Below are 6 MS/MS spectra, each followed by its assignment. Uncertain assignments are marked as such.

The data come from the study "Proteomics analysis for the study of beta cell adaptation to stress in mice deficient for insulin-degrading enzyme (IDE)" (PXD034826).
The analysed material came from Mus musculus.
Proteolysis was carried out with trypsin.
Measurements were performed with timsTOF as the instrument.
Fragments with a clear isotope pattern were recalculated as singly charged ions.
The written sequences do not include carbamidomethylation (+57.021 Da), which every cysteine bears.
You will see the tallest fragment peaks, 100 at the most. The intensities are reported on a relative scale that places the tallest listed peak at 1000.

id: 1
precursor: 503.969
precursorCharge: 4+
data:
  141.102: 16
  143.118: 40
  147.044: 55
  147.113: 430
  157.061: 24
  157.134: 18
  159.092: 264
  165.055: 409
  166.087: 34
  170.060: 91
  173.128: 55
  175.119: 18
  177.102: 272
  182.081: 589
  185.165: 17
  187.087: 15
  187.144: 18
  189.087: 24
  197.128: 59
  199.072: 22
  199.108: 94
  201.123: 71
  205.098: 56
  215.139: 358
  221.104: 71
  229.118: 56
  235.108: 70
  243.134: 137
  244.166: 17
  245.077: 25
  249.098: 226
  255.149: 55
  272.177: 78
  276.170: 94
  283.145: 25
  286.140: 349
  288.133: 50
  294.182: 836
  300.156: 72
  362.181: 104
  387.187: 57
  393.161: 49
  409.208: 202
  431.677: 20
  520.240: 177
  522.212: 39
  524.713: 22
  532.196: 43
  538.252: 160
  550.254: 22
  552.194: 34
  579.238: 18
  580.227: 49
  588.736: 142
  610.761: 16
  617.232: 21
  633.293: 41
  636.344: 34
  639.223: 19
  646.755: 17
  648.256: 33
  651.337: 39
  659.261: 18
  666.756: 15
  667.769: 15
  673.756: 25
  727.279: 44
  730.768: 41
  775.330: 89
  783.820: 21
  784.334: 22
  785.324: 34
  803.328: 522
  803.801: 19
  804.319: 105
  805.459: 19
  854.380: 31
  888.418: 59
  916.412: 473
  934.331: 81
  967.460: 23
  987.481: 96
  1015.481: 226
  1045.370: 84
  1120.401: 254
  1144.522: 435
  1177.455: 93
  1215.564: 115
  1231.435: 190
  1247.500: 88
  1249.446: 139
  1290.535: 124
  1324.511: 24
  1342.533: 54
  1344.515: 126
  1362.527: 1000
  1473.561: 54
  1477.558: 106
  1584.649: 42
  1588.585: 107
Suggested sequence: no confident match

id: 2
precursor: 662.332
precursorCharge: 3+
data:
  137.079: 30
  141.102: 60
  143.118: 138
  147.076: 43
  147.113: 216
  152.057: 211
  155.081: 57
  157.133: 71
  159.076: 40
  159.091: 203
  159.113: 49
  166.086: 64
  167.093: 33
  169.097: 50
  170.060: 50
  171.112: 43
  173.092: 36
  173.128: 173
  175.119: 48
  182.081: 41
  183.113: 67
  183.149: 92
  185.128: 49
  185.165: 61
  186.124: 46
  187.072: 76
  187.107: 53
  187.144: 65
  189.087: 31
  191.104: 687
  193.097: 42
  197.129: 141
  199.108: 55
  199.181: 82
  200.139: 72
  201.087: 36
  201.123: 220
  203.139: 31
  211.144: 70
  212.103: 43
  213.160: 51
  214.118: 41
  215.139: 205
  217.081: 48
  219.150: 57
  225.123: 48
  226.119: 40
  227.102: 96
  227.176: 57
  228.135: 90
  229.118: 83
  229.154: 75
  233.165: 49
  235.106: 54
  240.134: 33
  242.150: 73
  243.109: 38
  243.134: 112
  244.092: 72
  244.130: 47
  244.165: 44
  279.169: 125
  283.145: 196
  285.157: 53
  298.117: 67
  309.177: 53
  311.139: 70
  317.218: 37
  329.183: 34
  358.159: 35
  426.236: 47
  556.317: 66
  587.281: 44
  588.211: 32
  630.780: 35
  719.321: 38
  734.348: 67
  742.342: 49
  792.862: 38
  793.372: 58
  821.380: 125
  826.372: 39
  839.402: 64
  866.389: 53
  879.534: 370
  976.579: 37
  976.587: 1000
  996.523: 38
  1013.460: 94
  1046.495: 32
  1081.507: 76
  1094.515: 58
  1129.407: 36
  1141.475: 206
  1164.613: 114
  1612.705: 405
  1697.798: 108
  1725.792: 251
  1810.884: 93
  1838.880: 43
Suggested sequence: DRDVTFSPATIEEELIK + a sodium ion in place of a proton (+21.982 Da) (site open)
Match confidence: 0.90
Explained peaks: 1612.705 b14+, 1725.792 b15+, 147.113 y1+, 821.380 b7+, 1164.613 y10+, 1697.798 a15+, 1810.884 a16+, 734.348 b6+, 187.144 y3++, 235.106 b4-NH3++, 742.342 b13++, 587.281 b5+, 1838.880 b16+, 996.523 y8+

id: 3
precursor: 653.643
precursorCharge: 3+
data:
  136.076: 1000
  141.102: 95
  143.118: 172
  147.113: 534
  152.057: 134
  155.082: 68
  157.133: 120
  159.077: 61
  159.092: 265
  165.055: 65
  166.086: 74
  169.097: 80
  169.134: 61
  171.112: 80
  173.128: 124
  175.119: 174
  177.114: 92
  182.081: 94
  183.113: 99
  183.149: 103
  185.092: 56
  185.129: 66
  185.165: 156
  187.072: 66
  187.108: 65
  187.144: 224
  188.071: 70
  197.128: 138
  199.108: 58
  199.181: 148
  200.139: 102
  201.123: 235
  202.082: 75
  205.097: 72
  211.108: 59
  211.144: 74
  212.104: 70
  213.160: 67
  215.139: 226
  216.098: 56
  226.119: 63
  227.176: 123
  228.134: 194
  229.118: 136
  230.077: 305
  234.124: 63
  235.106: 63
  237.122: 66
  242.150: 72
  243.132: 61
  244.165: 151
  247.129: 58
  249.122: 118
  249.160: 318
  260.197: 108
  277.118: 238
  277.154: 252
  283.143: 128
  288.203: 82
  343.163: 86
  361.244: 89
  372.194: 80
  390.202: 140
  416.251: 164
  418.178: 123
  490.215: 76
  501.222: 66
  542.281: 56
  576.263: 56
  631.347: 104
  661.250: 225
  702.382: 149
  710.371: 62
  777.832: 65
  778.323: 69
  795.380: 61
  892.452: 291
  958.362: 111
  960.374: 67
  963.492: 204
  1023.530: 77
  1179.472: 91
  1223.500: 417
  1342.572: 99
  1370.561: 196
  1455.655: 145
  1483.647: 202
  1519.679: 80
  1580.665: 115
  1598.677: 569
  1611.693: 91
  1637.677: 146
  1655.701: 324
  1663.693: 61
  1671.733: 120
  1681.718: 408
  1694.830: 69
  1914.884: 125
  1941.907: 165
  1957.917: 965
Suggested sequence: LNEHFLNTTDFLDTIK + a calcium ion in place of two protons (+37.947 Da) (site open)
Match confidence: 0.25
Explained peaks: 1598.677 b13+, 147.113 y1+, 1223.500 b10+, 1681.718 b14-H2O+, 1483.647 b12+, 1370.561 b11+, 228.134 b2+, 1455.655 a12+, 1580.665 b13-H2O+, 260.197 y2+, 200.139 a2+, 1342.572 a11+, 361.244 y3+, 211.108 b2-NH3+

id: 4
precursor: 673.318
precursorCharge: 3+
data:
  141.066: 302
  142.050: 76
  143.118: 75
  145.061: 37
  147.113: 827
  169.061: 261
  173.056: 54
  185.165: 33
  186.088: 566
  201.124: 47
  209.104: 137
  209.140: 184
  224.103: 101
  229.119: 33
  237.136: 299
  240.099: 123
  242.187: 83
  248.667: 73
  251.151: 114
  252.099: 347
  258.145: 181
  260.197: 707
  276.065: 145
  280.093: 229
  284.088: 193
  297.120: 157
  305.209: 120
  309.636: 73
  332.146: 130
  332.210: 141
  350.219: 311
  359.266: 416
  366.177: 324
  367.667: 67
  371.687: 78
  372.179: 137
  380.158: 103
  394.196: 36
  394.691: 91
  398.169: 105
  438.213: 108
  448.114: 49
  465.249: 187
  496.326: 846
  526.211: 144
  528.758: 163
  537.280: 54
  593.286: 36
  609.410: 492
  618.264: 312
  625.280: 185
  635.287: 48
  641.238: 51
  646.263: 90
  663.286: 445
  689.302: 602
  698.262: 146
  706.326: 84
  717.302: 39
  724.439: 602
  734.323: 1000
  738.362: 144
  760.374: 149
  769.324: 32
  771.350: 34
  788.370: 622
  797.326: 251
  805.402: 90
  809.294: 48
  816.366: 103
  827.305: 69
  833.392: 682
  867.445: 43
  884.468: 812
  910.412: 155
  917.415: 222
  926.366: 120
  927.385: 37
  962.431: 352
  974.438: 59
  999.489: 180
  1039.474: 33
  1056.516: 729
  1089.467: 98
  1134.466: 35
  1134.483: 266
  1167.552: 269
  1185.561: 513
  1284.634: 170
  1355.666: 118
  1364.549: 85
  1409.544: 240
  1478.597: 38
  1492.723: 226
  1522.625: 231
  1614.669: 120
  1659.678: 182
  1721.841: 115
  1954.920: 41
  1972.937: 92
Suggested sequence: not identified

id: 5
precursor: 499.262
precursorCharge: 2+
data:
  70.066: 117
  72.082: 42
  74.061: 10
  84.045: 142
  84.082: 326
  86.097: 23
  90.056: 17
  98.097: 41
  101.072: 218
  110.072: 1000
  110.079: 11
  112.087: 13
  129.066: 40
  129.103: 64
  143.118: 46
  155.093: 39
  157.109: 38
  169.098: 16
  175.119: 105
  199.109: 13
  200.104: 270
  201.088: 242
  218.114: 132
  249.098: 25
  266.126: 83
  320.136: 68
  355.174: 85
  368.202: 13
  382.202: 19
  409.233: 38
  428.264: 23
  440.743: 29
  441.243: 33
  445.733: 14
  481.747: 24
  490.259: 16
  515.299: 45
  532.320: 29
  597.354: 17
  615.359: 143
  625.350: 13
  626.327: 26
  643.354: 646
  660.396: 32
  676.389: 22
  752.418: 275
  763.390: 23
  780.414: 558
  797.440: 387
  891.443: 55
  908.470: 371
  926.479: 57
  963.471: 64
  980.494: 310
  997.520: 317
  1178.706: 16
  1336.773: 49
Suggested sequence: RALSSQHQA
Match confidence: 0.99
Explained peaks: 110.072 immonium H, 643.354 b6+, 780.414 b7+, 908.470 b8+, 997.520 prec+, 752.418 a7+, 200.104 y2-H2O+, 201.088 y2-NH3+, 101.072 immonium Q, 615.359 a6+, 84.045 immonium Q-NH3, 218.114 y2+, 355.174 y3+, 266.126 int. QH, 891.443 b8-NH3+, 515.299 b5+, 626.327 b6-NH3+, 763.390 b7-NH3+, 428.264 b4+, 86.097 immonium L/I, 382.202 b7-NH3++, 90.056 y1+, 490.259 prec-H2O++, 445.733 b8-H2O++, 112.087 immonium R-NH3, 625.350 b6-H2O+

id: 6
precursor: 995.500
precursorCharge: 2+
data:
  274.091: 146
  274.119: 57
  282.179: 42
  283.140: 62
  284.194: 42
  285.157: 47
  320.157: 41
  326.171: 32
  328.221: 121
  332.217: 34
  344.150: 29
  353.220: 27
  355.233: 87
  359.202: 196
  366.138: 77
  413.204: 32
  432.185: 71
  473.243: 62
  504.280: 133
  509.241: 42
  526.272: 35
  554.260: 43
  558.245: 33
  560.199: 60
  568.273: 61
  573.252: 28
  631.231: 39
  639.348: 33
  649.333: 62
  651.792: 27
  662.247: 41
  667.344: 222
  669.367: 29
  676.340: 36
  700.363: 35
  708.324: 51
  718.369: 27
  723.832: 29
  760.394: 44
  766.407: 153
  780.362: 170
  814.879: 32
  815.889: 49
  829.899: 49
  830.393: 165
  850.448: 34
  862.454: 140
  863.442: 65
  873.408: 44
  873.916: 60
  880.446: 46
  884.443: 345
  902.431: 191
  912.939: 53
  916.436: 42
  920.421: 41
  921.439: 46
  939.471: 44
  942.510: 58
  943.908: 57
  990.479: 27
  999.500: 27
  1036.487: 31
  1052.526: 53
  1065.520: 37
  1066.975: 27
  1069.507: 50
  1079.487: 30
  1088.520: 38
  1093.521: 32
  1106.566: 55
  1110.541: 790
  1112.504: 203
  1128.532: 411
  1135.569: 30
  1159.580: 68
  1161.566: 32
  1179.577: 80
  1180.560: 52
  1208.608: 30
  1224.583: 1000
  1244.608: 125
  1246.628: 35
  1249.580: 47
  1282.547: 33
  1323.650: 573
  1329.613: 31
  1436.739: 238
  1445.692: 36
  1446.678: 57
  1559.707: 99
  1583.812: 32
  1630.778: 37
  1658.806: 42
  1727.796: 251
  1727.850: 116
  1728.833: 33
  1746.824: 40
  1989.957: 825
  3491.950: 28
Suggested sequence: unidentified